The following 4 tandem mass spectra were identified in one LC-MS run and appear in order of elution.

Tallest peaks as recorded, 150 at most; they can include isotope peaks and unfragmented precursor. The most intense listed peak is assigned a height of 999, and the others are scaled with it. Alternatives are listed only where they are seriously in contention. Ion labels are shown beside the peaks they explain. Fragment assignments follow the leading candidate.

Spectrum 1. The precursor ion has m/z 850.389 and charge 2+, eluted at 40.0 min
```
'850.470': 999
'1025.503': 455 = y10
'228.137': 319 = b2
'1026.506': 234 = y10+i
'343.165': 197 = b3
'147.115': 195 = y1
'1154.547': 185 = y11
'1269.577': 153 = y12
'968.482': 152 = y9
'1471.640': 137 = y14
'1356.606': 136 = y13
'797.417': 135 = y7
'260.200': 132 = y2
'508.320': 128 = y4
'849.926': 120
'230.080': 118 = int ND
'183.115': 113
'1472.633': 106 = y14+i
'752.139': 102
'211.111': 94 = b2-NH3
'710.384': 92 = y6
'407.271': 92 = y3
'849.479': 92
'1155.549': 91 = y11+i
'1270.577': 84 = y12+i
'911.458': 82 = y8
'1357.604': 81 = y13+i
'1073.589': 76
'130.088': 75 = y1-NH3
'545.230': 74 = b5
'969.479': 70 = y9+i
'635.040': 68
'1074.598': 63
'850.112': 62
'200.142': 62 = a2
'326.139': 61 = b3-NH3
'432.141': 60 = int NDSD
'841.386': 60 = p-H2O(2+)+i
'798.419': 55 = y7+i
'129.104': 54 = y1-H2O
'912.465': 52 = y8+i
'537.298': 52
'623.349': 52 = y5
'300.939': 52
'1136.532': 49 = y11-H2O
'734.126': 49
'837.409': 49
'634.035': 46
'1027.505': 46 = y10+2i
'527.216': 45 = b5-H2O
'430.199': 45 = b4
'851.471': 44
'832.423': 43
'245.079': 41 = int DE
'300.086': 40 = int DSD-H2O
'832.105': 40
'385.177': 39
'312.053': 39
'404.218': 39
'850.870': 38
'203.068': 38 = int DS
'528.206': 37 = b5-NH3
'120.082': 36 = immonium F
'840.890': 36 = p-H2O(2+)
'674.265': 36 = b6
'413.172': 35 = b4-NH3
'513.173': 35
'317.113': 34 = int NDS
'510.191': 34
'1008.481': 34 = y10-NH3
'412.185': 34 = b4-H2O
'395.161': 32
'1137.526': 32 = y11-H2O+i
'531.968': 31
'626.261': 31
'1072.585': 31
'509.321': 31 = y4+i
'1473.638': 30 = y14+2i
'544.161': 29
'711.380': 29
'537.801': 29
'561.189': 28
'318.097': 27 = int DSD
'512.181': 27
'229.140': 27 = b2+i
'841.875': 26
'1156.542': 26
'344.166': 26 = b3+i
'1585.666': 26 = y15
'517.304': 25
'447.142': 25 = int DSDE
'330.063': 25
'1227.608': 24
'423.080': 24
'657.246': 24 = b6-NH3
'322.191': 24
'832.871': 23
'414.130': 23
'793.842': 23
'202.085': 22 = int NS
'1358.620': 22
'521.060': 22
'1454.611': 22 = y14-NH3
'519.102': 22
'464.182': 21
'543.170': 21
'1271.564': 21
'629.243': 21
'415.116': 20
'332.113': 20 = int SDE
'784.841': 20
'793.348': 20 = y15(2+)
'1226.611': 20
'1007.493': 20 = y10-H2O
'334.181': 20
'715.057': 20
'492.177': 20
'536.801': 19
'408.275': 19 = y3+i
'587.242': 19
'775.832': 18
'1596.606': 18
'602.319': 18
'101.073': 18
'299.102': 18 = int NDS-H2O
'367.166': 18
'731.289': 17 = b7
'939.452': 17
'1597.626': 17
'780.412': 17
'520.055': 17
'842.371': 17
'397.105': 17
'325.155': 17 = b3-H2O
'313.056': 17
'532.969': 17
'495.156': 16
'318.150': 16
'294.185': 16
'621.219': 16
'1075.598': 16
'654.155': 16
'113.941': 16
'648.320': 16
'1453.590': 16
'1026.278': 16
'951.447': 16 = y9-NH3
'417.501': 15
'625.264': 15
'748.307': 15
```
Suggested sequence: LNDSDEGGNSSDTFLK with an M+1 precursor, secure, 99%
Theoretical neutral mass: 1697.7380 Da | From protein: Deoxyribodipyrimidine photo-lyase (CKN69_08580, A0A7Z8CZ13) | Order not shown by the fragments: none

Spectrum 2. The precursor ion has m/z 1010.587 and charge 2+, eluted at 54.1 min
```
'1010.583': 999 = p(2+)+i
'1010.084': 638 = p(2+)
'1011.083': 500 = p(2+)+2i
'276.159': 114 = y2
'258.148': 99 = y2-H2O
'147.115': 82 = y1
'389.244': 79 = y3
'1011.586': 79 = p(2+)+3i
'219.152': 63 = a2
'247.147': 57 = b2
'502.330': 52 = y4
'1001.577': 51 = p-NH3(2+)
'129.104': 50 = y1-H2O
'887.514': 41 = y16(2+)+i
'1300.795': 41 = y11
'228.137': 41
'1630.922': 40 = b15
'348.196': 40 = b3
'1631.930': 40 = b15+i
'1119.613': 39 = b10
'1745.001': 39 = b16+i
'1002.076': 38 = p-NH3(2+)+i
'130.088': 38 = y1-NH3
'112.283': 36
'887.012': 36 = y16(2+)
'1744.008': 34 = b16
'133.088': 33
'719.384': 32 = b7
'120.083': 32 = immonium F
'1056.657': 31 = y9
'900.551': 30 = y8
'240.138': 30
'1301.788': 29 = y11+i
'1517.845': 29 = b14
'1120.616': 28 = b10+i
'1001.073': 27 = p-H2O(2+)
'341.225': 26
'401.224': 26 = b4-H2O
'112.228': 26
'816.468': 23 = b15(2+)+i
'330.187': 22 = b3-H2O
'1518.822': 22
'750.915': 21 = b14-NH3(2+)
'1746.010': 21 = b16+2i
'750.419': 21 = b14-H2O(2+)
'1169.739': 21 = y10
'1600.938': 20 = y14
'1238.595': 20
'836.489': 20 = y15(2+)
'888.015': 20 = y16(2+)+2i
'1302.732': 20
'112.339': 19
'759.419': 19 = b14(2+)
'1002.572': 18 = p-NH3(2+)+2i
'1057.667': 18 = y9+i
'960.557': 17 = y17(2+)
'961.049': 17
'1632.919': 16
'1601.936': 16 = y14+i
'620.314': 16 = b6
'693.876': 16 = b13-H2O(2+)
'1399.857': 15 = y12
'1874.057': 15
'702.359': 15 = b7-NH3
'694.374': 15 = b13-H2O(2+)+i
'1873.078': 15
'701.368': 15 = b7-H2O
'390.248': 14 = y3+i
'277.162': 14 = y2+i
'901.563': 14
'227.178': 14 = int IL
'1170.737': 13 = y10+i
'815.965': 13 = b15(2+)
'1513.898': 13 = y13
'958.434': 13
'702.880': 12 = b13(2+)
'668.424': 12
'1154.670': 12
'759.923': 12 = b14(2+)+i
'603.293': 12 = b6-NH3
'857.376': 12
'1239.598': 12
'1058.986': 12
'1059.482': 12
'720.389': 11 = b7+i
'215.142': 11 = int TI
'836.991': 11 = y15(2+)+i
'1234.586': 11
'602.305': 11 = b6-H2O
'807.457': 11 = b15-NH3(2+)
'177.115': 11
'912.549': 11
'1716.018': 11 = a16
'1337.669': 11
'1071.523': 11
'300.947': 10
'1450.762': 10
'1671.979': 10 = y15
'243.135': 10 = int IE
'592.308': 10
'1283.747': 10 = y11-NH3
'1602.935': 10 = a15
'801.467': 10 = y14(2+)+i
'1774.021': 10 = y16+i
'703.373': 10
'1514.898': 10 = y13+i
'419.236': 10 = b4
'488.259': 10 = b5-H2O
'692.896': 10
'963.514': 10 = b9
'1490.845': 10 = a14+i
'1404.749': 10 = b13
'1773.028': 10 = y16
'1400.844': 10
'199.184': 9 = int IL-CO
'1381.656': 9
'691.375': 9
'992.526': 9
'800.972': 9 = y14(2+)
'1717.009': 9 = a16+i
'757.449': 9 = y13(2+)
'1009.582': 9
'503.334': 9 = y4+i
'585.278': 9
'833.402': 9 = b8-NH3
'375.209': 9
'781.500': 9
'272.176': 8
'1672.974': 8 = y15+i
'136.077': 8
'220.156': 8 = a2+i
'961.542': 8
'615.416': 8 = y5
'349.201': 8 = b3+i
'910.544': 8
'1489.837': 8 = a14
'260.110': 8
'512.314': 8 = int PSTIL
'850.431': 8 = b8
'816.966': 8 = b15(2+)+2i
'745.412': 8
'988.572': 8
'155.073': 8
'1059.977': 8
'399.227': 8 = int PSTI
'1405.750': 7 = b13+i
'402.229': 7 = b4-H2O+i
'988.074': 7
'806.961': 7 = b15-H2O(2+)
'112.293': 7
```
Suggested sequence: VFTASNVMIRPSTILIEK with an M+1 precursor, secure, 99%
Theoretical neutral mass: 2018.1234 Da | From protein: Quaternary amine transport ATP-binding protein (CKN69_11000, A0A2R8A0R0) | Order not shown by the fragments: P11-T13

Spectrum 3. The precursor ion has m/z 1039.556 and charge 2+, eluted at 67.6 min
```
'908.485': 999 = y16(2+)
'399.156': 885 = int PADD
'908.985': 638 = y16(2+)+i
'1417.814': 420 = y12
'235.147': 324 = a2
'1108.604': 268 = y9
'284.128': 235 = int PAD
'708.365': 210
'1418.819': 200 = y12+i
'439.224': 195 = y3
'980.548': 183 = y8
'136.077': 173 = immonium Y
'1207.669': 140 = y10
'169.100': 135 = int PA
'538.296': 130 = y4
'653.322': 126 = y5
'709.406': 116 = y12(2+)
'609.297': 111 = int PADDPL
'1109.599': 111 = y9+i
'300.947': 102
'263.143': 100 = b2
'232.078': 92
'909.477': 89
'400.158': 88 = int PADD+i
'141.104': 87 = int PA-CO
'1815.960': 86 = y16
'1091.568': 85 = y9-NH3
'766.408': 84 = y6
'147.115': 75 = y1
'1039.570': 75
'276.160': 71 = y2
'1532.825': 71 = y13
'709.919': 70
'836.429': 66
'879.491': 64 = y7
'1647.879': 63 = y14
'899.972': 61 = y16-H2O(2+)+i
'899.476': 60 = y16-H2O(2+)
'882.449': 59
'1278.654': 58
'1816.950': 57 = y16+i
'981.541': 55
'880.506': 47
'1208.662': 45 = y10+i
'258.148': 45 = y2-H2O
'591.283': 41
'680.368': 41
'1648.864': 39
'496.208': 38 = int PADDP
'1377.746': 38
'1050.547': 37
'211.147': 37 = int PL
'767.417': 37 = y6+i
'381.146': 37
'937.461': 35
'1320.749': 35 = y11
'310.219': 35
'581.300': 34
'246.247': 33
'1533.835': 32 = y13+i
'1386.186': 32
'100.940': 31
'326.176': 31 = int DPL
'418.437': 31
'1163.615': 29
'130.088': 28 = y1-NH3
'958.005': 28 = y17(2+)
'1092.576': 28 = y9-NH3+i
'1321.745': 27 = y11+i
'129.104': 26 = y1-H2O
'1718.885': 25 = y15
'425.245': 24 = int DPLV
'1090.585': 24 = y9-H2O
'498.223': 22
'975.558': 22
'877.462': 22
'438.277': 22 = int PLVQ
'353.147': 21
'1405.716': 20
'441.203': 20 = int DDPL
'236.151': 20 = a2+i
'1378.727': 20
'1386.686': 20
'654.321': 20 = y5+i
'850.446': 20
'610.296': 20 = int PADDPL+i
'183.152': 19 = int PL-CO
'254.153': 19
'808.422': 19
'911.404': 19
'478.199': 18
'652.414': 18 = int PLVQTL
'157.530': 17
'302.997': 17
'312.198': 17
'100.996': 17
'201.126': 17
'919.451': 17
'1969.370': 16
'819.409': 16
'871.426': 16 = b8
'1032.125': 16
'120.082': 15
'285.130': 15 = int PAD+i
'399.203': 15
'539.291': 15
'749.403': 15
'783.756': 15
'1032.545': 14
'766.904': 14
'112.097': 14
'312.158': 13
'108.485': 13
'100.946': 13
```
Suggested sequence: YVPADDPLVQTLLDVYEK, secure, 99%
Theoretical neutral mass: 2077.0619 Da | Specificity: one end was not made by the enzyme | Order not shown by the fragments: none

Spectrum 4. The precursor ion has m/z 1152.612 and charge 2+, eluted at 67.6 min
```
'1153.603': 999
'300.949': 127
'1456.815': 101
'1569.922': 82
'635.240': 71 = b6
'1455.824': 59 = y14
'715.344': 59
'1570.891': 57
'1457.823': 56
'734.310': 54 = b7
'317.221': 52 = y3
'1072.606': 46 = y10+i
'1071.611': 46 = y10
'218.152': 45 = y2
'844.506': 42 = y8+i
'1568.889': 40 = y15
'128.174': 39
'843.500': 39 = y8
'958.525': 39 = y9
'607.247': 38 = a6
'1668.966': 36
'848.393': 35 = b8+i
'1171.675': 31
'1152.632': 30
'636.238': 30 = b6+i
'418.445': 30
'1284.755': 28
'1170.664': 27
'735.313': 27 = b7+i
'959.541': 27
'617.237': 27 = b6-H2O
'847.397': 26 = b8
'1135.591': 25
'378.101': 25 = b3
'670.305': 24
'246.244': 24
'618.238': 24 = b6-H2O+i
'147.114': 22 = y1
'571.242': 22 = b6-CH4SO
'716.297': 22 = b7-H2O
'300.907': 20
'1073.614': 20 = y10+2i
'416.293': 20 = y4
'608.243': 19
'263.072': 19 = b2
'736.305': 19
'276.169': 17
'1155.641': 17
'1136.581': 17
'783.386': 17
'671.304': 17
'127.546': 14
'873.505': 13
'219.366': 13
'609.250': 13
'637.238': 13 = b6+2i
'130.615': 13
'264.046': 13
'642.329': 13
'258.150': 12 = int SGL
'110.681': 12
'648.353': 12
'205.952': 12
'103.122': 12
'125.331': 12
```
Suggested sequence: DM[Oxidation]DSGLVLGDLVLDGQELVVAK with an M+2 precursor, secure, 99%
Theoretical neutral mass: 2301.1774 Da | From protein: GTPase Obg (obgE, A0A2R7ZZN9) | Order not shown by the fragments: D1-M2, S4-L6, G9-V12, G15-L18

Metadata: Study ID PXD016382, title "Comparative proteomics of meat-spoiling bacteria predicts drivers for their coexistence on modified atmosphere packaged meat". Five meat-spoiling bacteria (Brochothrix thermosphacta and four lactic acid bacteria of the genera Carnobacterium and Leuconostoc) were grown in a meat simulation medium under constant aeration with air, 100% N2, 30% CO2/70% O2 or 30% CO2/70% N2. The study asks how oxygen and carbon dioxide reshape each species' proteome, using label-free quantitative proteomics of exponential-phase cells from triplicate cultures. Conditions of this sample: material: bacterial cells; medium: meat simulation medium; time: exponential growth phase. Digested with trypsin. Fragmentation: HCD; instrument: Q Exactive HF-X.